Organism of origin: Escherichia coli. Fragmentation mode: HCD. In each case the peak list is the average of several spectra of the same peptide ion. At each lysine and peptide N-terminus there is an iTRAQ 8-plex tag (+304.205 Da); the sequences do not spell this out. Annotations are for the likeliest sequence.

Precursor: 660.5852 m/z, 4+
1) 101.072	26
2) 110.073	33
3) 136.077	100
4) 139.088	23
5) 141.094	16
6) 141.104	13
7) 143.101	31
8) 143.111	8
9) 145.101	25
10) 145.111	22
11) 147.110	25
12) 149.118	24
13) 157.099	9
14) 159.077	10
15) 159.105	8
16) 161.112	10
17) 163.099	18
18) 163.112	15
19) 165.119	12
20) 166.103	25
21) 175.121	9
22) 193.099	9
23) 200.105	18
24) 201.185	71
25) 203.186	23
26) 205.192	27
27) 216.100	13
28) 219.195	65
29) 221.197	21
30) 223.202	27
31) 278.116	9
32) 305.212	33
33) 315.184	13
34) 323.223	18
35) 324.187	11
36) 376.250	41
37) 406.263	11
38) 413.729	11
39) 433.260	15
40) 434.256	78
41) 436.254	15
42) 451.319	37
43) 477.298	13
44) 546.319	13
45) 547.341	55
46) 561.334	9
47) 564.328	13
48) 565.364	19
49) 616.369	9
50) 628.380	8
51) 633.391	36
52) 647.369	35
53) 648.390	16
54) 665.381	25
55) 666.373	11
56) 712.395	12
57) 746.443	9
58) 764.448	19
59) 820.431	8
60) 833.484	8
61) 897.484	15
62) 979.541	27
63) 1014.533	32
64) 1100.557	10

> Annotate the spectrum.
101.072 -> Q immonium, 136.077 -> Y immonium, 216.100 -> int. TGG, 278.116 -> int. GGY, 305.212 -> cleaved tag, 376.250 -> b(1), 451.319 -> y(1), 477.298 -> b(2), 546.319 -> b(3)-H2O, 564.328 -> b(3), 565.364 -> y(2), 647.369 -> b(4)-H2O, 665.381 -> b(4), 712.395 -> y(3), 746.443 -> b(5)-H2O, 764.448 -> b(5), 833.484 -> y(5)-CH4SO, 897.484 -> y(5), 979.541 -> b(8)

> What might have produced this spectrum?
1) ATSTVTGGYAQSDAQGQM[Oxidation]NK: firm

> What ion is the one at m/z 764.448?
The signal at m/z 764.448 corresponds to b(5), namely the first 5 residues (ATSTV), charge 1+.